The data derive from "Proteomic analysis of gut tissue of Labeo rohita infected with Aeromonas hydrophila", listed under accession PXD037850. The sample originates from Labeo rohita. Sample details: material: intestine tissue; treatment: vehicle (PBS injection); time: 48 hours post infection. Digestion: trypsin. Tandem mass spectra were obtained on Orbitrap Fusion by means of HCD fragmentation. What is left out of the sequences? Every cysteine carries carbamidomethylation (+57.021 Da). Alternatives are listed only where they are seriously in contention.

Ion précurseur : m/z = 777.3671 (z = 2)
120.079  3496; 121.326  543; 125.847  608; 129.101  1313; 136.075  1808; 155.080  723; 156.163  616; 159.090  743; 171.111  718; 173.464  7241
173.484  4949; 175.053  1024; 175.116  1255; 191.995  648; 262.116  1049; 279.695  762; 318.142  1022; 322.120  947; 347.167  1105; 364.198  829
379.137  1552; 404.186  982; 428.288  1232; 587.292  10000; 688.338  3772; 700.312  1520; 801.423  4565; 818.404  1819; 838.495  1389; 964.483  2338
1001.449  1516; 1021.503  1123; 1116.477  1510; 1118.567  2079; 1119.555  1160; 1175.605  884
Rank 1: [Carbamyl]-MFGGPGYLTPPMSR (confidence 0.90)
Mods: carbamylation on the N-terminus
Molecular formula: C69H104N18O19S2
Calculated mass: 1552.7167 Da
Error: +1.9 ppm
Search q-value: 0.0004
Order not shown by the fragments: P10-S13
Ion assignments: 120.079 F immonium, 136.075 Y immonium, 155.080 GP internal, 175.053 b1, 175.116 y1, 262.116 FGG internal, 318.142 PGY internal, 322.120 b2, 379.137 b3, 587.292 y5, 688.338 y6, 801.423 y7, 964.483 y8, 1021.503 y9, 1118.567 y10